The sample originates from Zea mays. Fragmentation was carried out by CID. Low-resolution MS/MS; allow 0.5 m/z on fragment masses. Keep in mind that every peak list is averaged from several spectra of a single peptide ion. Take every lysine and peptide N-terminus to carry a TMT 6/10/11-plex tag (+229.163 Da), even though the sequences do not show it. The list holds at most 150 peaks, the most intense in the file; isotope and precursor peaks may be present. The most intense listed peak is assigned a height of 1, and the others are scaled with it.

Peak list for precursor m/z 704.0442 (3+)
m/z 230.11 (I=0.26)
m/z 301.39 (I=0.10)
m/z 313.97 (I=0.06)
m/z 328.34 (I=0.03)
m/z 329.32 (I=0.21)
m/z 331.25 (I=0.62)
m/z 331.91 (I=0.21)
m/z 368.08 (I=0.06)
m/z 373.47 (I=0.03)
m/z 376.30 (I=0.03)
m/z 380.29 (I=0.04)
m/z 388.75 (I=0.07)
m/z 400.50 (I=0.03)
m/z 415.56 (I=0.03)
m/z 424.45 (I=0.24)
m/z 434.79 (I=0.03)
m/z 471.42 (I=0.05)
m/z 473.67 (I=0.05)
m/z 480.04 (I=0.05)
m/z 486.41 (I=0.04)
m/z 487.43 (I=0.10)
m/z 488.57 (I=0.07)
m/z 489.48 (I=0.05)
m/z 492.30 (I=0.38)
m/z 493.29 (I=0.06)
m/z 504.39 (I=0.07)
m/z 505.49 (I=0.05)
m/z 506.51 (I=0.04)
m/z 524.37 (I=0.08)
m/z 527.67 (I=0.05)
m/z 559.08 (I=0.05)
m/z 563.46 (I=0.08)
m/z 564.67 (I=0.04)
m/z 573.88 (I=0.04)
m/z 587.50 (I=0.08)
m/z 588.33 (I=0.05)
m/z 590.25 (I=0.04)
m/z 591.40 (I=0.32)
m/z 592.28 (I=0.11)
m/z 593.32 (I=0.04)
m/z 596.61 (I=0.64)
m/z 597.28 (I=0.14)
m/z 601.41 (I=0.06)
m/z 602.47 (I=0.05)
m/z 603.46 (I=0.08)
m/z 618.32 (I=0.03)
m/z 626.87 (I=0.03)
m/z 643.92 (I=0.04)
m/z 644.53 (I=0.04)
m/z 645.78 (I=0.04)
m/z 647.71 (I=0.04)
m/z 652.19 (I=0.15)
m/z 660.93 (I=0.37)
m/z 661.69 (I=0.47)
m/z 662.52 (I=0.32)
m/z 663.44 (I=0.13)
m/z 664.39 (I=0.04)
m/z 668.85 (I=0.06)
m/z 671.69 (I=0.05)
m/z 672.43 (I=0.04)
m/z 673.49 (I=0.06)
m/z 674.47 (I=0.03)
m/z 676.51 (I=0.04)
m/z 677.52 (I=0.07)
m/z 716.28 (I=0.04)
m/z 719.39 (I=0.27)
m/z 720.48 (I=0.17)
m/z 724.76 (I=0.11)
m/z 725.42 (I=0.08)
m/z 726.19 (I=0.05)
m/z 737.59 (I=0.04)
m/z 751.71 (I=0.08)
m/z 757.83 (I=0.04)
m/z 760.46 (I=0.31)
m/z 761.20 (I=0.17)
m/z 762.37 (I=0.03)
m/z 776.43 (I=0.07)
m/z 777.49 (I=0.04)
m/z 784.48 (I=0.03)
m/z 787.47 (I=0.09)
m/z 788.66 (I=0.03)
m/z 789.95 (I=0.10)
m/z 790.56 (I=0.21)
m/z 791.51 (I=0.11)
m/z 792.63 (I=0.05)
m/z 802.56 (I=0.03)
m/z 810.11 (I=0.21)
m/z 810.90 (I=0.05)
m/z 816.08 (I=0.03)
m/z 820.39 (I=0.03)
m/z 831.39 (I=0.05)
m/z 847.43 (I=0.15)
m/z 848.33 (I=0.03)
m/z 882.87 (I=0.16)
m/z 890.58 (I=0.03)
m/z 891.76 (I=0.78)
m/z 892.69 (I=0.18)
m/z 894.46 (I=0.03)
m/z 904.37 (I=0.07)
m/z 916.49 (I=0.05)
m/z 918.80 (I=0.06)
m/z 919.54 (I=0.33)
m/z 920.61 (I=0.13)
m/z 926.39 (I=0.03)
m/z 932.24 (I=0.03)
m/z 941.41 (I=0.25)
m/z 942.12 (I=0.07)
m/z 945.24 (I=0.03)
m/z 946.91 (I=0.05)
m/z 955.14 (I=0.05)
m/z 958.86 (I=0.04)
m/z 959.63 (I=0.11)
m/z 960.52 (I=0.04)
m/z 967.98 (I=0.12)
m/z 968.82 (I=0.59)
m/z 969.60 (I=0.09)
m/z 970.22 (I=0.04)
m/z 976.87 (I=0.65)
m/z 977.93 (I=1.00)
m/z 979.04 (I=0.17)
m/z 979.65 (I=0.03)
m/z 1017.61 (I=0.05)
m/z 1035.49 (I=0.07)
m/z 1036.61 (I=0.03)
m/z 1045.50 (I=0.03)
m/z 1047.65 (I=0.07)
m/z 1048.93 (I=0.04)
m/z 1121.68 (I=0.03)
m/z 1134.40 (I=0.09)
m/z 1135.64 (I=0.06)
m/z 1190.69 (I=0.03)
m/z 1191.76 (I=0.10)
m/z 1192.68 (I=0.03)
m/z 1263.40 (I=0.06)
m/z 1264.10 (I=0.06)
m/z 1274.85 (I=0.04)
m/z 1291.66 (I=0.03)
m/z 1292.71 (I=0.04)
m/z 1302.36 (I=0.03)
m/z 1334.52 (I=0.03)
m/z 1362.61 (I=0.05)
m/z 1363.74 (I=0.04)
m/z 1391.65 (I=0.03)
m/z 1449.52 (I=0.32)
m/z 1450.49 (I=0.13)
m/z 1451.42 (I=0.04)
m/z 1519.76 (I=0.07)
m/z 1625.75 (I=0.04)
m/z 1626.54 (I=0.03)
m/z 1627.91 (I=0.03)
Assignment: VYVAGAEGSAEADKER 99%
Mods: only the fixed ones; Molecular formula: C85[13C]8H150N22[15N]2O31; Share of listed intensity explained: 51%; Bonds covered: 12 of 15; Order not shown by the fragments: G8-S9, A10-E11, K14-E15
Annotated peaks: 891.76 y15^2, 976.87 y6 or b8, 596.61 y9^2, 331.25 y3^2, 968.82 b15^2, 661.69 y3, 492.30 b2, 660.93 y10^2, 919.54 b7, 591.40 b3, 1449.52 b13, 760.46 y13^2, 719.39 b5, 424.45 y5^2, 329.32 b1, 810.11 y14^2, 790.56 b6, 847.43 y5, 920.61 b7+i, 1450.49 b13+i, 724.76 y12^2, 791.51 b6+i, 592.28 b3+i, 959.63 b15-H2O^2 or y6-NH3, 301.39 a1, 1191.76 y9, 1134.40 y8 or b10, 563.46 a3, 524.37 y7^2, 1047.65 y7, 1519.76 y13, 776.43 y4, 493.29 b2+i, 777.49 y4+i, 1192.68 y9+i, 848.33 y5+i, 1391.65 y11